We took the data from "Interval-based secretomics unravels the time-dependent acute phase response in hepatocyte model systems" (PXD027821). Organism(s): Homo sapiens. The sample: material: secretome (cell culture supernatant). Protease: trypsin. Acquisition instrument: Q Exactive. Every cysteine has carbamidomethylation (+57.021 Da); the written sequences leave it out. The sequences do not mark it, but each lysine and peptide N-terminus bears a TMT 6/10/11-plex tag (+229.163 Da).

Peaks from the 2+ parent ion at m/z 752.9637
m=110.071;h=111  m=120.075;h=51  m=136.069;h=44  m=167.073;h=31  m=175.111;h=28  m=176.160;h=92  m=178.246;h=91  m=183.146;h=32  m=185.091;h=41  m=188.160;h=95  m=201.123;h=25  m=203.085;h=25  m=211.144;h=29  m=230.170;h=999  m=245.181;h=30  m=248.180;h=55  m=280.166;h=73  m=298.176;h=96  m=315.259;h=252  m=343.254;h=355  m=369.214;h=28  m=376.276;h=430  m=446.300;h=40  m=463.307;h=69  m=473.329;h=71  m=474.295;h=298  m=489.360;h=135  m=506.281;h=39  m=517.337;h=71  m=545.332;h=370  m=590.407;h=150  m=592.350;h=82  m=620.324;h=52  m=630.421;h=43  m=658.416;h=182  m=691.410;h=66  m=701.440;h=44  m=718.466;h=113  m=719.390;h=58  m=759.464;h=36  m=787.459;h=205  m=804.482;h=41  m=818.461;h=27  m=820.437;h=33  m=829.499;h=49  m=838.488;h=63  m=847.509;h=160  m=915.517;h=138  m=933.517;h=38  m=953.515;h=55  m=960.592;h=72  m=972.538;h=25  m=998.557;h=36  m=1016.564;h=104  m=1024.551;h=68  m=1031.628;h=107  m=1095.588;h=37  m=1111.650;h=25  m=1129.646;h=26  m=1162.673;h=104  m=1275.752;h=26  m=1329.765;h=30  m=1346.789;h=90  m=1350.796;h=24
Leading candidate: IMAIEQTIK (near certain)
Mods: only the fixed ones
Monoisotopic mass: 1503.9100 Da
Matched intensity: 70%
Bonds covered: 8 of 8
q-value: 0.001
Observed mass: 1503.913 Da
Residues the ladder does not order: none
Peak identities:
int MA 203.085
cleaved tag 230.170
a1 315.259
b1 343.254
y1 376.276
a2 446.300
b2 474.295
y2 489.360
a3 517.337
b3 545.332
y3 590.407
a4 630.421
b4 658.416
y4-NH3 701.440
y4 718.466
a5 759.464
b5 787.459
y5-H2O 829.499
y5 847.509
b6 915.517
y6 960.592
b7-H2O 998.557
b7 1016.564
y7 1031.628
b8 1129.646
y8 1162.673